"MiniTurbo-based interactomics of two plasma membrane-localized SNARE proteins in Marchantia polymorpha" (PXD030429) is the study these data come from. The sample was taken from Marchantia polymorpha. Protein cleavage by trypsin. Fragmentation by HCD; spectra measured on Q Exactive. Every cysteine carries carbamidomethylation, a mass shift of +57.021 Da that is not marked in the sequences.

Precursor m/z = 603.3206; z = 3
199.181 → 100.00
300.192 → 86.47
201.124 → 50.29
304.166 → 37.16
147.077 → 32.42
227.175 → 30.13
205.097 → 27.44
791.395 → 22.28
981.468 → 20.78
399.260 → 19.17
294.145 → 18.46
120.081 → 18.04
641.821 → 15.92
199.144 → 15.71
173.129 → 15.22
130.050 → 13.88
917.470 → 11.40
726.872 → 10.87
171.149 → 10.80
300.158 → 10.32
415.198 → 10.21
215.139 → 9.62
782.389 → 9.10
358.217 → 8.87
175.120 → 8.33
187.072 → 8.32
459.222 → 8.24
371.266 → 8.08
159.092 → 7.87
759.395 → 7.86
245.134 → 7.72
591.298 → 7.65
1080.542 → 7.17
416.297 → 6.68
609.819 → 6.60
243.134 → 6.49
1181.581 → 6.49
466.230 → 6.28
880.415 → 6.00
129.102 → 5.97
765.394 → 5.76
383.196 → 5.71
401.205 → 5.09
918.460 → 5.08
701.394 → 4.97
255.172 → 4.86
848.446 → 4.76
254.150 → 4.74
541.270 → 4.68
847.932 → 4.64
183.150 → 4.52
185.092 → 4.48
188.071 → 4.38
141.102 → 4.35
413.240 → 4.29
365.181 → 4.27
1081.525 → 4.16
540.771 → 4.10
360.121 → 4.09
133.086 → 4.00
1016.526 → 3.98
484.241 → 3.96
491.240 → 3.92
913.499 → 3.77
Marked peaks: 199.181 [a2]; 227.175 [b2]; 791.395 [y14^2]; 981.468 [y8]; 641.821 [y11^2]; 917.470 [y8-CH4SO]; 726.872 [y13^2]; 300.158 [int IEG]; 782.389 [y14-H2O^2]; 175.120 [y1]; 759.395 [y14-CH4SO^2]; 591.298 [y10^2]; 1080.542 [y9]; 416.297 [y3]; 609.819 [y11-CH4SO^2]; 1181.581 [y10]; 880.415 [y7]; 765.394 [y6]; 383.196 [y6^2]; 401.205 [int EGLT]; 701.394 [y6-CH4SO]; 541.270 [y9^2 13C]; 847.932 [y15^2]; 413.240 [b4]; 540.771 [y9^2]; 491.240 [y8^2]
Peptide call: IIEGLTTVTDM(+15.99)SDKLR
Estimated probability: 99%
Mods: oxidation on M11 | Calculated mass: 1806.9397 Da | Precursor mass error: +0.1 ppm | Bonds covered: 12 of 15 | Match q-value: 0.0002 | Taxon: Marchantia polymorpha | Neutral mass: 1806.940 Da | Residues the ladder does not order: M11-D13, K14-L15